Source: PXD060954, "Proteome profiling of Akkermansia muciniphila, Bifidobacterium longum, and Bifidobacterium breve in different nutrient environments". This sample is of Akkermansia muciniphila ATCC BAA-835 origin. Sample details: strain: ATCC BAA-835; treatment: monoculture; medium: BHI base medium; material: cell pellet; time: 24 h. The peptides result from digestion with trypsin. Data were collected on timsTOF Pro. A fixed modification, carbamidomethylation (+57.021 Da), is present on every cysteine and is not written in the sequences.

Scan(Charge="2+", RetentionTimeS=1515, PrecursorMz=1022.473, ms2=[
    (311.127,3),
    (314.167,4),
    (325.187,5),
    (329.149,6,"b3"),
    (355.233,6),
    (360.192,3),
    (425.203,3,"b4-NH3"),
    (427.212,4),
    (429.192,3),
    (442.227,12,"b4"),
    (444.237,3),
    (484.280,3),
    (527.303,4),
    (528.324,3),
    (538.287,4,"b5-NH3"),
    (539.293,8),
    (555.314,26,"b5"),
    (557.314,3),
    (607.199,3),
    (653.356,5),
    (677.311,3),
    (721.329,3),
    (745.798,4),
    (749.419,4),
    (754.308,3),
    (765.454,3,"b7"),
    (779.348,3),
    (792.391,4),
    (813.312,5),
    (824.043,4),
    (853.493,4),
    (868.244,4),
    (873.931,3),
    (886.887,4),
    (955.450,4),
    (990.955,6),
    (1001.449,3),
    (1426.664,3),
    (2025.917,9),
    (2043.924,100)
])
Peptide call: QAELLPIFM(+15.99)GM(+15.99)MTDMQR
Probability correct: 25%
Competing matches: QAELLPIFMGMM(+15.99)TDM(+15.99)QR (confidence 20%); QAELLPIFM(+15.99)GMM(+15.99)TDMQR (confidence 20%); QAELLPIFM(+15.99)GMMTDM(+15.99)QR (confidence 15%)
Observed mass: 2042.931 Da